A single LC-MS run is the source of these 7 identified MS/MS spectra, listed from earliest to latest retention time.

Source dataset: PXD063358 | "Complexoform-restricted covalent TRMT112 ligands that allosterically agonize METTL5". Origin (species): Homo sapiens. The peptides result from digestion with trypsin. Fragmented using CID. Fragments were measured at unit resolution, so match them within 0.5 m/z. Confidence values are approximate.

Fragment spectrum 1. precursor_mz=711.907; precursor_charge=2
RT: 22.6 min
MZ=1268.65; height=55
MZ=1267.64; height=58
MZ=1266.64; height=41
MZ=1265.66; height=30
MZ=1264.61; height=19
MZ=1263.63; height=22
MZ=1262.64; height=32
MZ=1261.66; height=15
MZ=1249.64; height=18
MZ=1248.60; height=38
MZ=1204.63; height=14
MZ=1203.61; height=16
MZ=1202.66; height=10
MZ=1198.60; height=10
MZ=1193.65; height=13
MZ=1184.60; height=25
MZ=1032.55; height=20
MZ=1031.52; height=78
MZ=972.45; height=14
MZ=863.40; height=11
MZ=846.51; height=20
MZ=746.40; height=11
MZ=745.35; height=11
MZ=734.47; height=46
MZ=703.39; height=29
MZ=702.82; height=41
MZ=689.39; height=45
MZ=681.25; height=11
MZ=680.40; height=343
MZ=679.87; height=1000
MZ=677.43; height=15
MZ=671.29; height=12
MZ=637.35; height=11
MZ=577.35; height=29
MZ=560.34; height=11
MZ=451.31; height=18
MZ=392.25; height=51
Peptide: [+304.2071]-SPAEGPEK[+304.2071] [high]
Mods: a TMTpro tag on the N-terminus and a TMTpro tag on K8; Cleavages seen: 4 of 7; Organism: Homo sapiens
Fragment annotation: {"392.25": "b1", "451.31": "y1", "677.43": "y3", "689.39": "b4", "702.82": "parent-H2O^2", "734.47": "y4", "746.40": "b5", "846.51": "y5-NH3", "972.45": "b7", "1031.52": "y7", "1032.55": "y7+i"}

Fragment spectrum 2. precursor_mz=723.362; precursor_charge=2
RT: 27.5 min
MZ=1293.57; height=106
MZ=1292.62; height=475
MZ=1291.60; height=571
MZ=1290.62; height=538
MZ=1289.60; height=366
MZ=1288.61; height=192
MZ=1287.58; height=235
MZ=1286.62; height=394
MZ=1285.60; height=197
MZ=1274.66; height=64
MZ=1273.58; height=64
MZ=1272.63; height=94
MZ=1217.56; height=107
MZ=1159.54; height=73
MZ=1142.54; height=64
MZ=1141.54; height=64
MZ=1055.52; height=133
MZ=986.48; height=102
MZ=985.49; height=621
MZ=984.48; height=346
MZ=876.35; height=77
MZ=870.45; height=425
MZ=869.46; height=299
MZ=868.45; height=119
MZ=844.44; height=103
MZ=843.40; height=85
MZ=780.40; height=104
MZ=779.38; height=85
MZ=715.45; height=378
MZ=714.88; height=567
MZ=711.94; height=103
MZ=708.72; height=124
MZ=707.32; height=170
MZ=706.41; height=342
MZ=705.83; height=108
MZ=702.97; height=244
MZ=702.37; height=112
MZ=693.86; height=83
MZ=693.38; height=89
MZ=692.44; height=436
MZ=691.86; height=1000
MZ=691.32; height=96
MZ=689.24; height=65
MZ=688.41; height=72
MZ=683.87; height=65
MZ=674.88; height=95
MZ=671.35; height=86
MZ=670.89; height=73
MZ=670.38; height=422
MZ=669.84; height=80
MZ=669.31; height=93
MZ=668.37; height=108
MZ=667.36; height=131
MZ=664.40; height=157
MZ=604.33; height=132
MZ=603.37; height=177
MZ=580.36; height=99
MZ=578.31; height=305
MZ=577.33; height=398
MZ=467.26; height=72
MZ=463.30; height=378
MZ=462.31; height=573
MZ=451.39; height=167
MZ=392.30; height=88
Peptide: [+304.2071]-SFQSDDSSLR [very high]
Mods: a TMTpro tag on the N-terminus; Cleavages seen: 5 of 9; Organism: Homo sapiens
Fragment annotation: {"392.30": "b1", "462.31": "y4", "577.33": "y5", "667.36": "b3", "692.44": "y6", "693.38": "y6+i", "779.38": "y7", "869.46": "b5", "984.48": "b6", "1141.54": "b8-NH3"}

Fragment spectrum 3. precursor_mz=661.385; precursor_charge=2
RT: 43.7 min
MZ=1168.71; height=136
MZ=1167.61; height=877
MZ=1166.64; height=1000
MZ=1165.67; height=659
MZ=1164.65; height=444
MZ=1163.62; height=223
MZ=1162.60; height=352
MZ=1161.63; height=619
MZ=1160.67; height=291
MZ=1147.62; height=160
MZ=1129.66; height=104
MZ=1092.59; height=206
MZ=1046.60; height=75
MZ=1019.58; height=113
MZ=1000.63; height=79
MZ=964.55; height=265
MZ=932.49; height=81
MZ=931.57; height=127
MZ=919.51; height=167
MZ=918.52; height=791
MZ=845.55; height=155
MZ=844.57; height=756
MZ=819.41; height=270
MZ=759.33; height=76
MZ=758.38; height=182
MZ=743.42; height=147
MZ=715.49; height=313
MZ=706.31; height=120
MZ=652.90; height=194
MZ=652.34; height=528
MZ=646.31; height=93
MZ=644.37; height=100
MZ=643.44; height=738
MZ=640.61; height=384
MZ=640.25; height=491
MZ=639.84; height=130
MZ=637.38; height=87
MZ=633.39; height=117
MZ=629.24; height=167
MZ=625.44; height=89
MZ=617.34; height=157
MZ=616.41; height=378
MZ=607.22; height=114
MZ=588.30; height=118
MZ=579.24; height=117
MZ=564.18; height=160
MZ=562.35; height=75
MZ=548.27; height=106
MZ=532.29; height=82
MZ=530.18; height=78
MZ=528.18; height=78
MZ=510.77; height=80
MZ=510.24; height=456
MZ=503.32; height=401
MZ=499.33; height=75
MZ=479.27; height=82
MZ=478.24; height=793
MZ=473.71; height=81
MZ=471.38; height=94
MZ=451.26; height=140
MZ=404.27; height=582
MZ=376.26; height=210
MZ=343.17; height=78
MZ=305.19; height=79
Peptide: [+304.2071]-VVLVESSER [very high]
Mods: a TMTpro tag on the N-terminus; Cleavages seen: 7 of 8; Organism: Homo sapiens
Fragment annotation: {"376.26": "a1", "404.27": "b1", "478.24": "y4", "479.27": "y4+i", "503.32": "b2", "607.22": "y5", "616.41": "b3", "617.34": "b3+i", "652.34": "parent-H2O^2", "706.31": "y6", "715.49": "b4", "819.41": "y7", "844.57": "b5", "845.55": "b5+i", "918.52": "y8", "919.51": "y8+i", "931.57": "b6", "932.49": "b6+i", "1000.63": "b7-H2O", "1129.66": "b8-H2O", "1147.62": "b8"}

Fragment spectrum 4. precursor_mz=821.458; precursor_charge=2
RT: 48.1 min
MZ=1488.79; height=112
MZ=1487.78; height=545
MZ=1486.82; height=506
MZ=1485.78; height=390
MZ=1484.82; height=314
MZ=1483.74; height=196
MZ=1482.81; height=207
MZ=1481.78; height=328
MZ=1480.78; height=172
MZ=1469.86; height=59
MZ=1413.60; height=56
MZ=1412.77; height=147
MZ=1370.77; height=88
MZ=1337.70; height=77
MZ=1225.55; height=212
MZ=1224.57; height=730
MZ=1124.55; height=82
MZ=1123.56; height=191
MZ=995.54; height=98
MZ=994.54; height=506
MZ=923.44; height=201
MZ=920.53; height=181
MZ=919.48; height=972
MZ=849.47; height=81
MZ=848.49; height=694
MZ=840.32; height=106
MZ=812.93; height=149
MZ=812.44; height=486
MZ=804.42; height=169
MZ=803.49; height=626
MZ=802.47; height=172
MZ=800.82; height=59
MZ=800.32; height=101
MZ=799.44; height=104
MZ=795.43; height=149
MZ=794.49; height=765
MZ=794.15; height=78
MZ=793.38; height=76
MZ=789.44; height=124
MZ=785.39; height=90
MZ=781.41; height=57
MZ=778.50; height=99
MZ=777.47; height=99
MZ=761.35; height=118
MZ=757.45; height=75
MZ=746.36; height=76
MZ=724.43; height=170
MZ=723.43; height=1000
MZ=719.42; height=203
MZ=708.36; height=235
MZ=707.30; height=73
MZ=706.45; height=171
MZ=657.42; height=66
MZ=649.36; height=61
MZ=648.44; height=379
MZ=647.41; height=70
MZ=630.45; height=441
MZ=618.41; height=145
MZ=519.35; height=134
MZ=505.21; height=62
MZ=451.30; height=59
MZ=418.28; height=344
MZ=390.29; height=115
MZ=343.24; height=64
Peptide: [+304.2071]-LTEAEAPPSVAPR [very high]
Mods: a TMTpro tag on the N-terminus; Cleavages seen: 8 of 12; Organism: Homo sapiens
Fragment annotation: {"343.24": "y3", "390.29": "a1", "418.28": "b1", "519.35": "b2", "630.45": "b3-H2O", "648.44": "b3", "649.36": "b3+i", "706.45": "y7-NH3", "707.30": "y7-NH3+i", "719.42": "b4", "723.43": "y7", "724.43": "y7+i", "777.47": "y8-NH3", "794.49": "y8", "795.43": "y8+i", "812.44": "parent-H2O^2", "848.49": "b5", "849.47": "b5+i", "919.48": "b6", "920.53": "b6+i", "923.44": "y9", "994.54": "y10", "995.54": "y10+i", "1123.56": "y11", "1124.55": "y11+i", "1224.57": "y12", "1225.55": "y12+i", "1370.77": "b11"}

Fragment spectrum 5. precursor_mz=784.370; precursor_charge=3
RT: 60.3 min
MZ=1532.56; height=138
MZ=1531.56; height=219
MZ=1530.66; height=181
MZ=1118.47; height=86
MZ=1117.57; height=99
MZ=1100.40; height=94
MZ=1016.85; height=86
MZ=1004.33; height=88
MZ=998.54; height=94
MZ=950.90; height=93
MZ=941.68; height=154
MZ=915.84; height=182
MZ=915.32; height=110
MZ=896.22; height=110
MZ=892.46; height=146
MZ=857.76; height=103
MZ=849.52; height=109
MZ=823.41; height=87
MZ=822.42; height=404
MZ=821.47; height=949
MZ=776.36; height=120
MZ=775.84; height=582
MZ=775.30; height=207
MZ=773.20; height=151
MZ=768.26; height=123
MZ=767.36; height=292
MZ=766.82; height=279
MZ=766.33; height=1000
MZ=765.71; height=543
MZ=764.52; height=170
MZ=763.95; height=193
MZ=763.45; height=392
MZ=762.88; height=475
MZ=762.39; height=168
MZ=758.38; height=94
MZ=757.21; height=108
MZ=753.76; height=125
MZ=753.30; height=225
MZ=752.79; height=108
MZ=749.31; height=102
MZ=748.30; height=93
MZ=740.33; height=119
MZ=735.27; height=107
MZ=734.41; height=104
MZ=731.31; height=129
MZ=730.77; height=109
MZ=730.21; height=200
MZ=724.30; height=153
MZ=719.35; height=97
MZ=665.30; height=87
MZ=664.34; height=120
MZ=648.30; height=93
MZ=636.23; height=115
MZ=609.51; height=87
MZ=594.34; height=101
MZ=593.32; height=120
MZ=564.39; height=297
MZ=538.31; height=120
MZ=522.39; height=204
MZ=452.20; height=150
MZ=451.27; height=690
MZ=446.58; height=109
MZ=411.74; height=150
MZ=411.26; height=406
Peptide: [+42.0106]-M[+15.9949]EC[+57.0215]PHLSSSVC[+57.0215]IAPDSAK[+304.2071] [very high]
Mods: acetylation on the N-terminus, oxidation on M1, carbamidomethylation on C3, carbamidomethylation on C11 and a TMTpro tag on K18; Cleavages seen: 7 of 17; Organism: Homo sapiens
Fragment annotation: {"411.26": "y5^2", "451.27": "y1", "452.20": "y1+i", "522.39": "y2", "609.51": "y3", "724.30": "y4", "730.21": "b12^2", "763.45": "y12^2", "765.71": "b13^2", "821.47": "y5", "822.42": "y5+i", "892.46": "y6", "915.84": "b16^2", "950.90": "b17^2", "1530.66": "b13"}

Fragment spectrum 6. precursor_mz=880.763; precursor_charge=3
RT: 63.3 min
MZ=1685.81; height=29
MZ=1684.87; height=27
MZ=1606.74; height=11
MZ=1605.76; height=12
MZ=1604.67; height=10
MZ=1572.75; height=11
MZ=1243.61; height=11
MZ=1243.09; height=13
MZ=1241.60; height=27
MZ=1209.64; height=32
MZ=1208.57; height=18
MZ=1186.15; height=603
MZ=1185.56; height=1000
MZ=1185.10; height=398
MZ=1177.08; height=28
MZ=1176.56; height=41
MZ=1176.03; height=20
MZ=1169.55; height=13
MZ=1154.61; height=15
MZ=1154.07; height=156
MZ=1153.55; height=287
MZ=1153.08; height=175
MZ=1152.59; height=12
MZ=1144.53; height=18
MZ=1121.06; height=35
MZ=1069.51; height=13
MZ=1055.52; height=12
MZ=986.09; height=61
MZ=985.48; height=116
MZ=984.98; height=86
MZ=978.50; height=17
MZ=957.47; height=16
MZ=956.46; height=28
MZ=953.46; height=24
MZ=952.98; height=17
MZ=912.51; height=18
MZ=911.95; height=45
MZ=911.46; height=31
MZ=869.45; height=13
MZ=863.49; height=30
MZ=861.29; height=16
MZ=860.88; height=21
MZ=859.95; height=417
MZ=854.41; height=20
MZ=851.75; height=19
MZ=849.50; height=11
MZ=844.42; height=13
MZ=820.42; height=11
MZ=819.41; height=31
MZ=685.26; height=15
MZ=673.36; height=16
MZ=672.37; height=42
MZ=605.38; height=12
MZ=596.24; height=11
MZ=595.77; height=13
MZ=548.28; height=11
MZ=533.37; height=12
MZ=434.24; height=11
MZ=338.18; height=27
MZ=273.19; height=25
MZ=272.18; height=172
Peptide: [+304.2071]-ESLGGTETEYSLLHM[+15.9949]PSTDPR [high]
Mods: a TMTpro tag on the N-terminus and oxidation on M15; Cleavages seen: 7 of 20; Organism: Homo sapiens
Fragment annotation: {"272.18": "y2", "434.24": "b1", "672.37": "y6", "673.36": "y6+i", "819.41": "y7", "820.42": "y7+i", "849.50": "b6", "911.95": "b14^2", "956.46": "y8", "957.47": "y8+i", "978.50": "b7", "984.98": "b15^2", "1176.03": "b19-H2O^2", "1185.56": "b19^2", "1684.87": "b13", "1685.81": "b13+i"}

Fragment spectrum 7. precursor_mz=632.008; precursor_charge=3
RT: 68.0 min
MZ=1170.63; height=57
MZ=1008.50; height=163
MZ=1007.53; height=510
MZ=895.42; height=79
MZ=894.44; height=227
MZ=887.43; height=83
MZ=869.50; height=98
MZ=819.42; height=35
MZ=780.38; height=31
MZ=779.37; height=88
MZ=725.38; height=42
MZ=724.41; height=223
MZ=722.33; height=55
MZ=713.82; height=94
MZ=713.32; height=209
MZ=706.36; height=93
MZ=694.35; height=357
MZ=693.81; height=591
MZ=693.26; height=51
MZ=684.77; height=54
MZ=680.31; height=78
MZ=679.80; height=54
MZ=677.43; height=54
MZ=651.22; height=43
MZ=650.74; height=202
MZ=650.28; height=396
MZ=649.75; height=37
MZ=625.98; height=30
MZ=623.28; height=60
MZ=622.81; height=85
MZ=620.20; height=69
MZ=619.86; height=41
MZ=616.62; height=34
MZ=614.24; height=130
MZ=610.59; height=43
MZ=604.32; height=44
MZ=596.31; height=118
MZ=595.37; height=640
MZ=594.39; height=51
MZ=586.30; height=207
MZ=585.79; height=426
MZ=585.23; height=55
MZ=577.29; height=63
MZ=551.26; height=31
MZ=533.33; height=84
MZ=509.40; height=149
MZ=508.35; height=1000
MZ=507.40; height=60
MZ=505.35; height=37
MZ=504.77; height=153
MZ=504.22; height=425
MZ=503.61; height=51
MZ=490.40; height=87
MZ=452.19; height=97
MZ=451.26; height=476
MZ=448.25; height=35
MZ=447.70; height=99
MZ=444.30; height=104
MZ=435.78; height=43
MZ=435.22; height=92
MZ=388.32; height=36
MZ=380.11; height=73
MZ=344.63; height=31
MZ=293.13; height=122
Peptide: [+304.2071]-M[+15.9949]VEVDIYESGK[+304.2071] [very high]
Mods: a TMTpro tag on the N-terminus, oxidation on M1 and a TMTpro tag on K11; Cleavages seen: 9 of 10; Organism: Homo sapiens
Fragment annotation: {"435.22": "y5-H2O^2", "444.30": "y5^2", "447.70": "b5^2", "451.26": "y1", "490.40": "y2-H2O", "504.22": "b6^2", "508.35": "y2", "509.40": "y2+i", "533.33": "b2-H2O", "551.26": "b2", "585.79": "b7^2", "595.37": "y3", "596.31": "y3+i", "650.28": "b8^2", "680.31": "b3", "693.81": "b9^2", "706.36": "y4-H2O", "724.41": "y4", "725.38": "y4+i", "779.37": "b4", "780.38": "b4+i", "869.50": "y5-H2O", "887.43": "y5", "894.44": "b5", "895.42": "b5+i", "1007.53": "b6", "1008.50": "b6+i", "1170.63": "b7"}